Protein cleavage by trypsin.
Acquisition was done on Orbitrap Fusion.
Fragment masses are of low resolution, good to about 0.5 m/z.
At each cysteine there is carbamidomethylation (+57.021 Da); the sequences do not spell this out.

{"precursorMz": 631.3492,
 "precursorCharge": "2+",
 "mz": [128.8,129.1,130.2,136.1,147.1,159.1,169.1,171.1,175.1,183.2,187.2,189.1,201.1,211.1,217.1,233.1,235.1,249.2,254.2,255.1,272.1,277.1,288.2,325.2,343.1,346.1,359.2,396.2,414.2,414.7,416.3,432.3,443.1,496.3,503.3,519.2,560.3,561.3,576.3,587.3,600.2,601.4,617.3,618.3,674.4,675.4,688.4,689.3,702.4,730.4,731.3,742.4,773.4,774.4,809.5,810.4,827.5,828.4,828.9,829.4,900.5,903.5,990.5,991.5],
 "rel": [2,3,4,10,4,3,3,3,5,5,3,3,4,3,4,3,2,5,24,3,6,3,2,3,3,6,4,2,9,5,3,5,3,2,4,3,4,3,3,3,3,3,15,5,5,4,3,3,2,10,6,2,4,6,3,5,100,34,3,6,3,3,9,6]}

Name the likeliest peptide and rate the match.
ASLYPLNAGSIR
Confidence in the match: 99%

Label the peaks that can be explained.
136.1,immonium Y
159.1,b2
175.1,y1
254.2,b3-H2O
272.1,b3
288.2,y2
414.2,y4-H2O or y8²⁺
432.3,y4
503.3,y5
617.3,y6
618.3,y6 isotope
730.4,y7
731.3,y7 isotope
742.4,b7-NH3
809.5,y8-H2O
810.4,y8-NH3
827.5,y8
828.4,y8 isotope
990.5,y9
991.5,y9 isotope